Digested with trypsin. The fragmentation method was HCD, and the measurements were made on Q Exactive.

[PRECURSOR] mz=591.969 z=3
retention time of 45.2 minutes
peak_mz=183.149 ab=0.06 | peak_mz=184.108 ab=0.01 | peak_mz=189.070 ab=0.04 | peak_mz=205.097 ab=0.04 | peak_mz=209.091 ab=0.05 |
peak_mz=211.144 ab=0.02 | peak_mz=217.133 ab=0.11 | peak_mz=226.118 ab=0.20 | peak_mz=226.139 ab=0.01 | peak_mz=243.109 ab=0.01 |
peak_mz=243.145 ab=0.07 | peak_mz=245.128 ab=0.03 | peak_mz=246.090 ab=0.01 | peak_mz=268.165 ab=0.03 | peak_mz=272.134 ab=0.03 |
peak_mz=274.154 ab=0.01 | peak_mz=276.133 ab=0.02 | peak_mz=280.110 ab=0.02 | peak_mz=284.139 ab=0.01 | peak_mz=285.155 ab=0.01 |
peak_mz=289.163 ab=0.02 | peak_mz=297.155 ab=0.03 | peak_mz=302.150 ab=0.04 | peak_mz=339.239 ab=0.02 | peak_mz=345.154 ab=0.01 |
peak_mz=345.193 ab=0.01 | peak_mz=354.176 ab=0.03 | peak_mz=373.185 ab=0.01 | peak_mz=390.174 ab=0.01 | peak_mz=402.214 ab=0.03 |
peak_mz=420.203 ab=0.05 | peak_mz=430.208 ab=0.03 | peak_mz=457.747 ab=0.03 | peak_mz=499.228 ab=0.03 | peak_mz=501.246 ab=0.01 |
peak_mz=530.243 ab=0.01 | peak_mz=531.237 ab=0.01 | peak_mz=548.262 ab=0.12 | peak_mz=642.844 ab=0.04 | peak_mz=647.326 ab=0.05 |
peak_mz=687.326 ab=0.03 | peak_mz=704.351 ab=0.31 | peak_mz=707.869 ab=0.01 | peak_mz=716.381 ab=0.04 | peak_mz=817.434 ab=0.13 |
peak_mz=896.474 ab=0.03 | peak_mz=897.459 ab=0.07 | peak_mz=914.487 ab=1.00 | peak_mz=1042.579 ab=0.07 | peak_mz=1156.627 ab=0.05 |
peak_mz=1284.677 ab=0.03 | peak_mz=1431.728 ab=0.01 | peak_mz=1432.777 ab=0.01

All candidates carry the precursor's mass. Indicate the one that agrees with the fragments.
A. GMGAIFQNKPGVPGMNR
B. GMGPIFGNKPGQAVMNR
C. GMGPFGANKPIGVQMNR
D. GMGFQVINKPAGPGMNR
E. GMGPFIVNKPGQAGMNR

C, i.e. GMGPFGANKPIGVQMNR. Ion matches (b and y): 5 for A, 6 for B, 16 for C, 4 for D and 9 for E.

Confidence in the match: 99%
Annotation: 183.149 (internal-PI-CO), 189.070 (b2), 205.097 (internal-FG), 211.144 (internal-PI), 217.133 (internal-PF-CO), 243.109 (internal-GAN), 243.145 (internal-NK), 245.128 (internal-PF), 246.090 (b3), 268.165 (internal-PIG), 272.134 (y2-NH3), 276.133 (internal-FGA), 285.155 (internal-GVQ), 289.163 (y2), 302.150 (internal-GPF), 339.239 (internal-KPI), 373.185 (internal-PFGA), 390.174 (internal-FGAN), 420.203 (y3), 457.747 (y8++), 531.237 (y4-NH3), 548.262 (y4), 642.844 (y12++), 647.326 (y5), 687.326 (y6-NH3), 704.351 (y6), 707.869 (y13-NH3++), 716.381 (y13++), 817.434 (y7), 897.459 (y8-NH3), 914.487 (y8), 1042.579 (y9), 1156.627 (y10), 1284.677 (y12), 1431.728 (y13)